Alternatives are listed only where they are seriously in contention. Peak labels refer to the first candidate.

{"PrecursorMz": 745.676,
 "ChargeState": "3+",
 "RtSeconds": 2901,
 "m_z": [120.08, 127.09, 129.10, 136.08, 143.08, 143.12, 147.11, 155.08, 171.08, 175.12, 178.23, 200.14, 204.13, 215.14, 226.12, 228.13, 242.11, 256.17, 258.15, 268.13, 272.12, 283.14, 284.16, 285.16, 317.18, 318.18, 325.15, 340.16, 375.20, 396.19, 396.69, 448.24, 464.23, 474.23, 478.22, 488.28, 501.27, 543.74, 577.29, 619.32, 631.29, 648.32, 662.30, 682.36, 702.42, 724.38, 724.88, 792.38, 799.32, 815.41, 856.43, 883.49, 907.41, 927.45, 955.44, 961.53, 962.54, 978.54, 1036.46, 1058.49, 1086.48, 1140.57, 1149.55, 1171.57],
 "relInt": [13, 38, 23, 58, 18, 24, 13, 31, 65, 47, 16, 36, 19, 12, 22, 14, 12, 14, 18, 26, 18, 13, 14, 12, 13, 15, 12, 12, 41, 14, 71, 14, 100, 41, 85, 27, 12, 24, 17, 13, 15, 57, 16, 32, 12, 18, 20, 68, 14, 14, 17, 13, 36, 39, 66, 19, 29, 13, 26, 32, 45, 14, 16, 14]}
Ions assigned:
- 147.11: y(1) +K
- 204.13: y(2) +G
- 318.18: y(3) +N
- 375.20: y(4) +G
- 488.28: y(5) +L
- 648.32: y(6) +C[Carbamidomethyl]
- 907.41: y(8) +C[Carbamidomethyl]V
- 1036.46: y(9) +E
- 1149.55: y(10) +L
- 448.24: b(3) +RPH[Carbamidomethyl]
- 577.29: b(4) +E
- 792.38: b(7) +TGG
- 396.69: b(7)²⁺
- 955.44: b(8) +Y
- 478.22: b(8)²⁺
- 1086.48: b(9) +M
- 543.74: b(9)²⁺
- 129.10: y(1)-H2O
- 631.29: y(6)-NH3
- 927.45: a(8)
- 1058.49: a(9)
- 285.16: internal LGN
- 136.08: Imm-Y
Call: RPH[Carbamidomethyl]ETGGYMLEC[Carbamidomethyl]VC[Carbamidomethyl]LGNGK
Confidence: 40%
Other possibilities: [Carbamidomethyl]-RPHETGGYMLEC[Carbamidomethyl]VC[Carbamidomethyl]LGNGK (prob. 30%)
Positional isomers that this scan does not fully resolve.

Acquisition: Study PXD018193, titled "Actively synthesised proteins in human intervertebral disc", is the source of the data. The sample derives from Homo sapiens. Proteolysis: trypsin. Note that the data were acquired on Orbitrap Fusion Lumos with HCD fragmentation.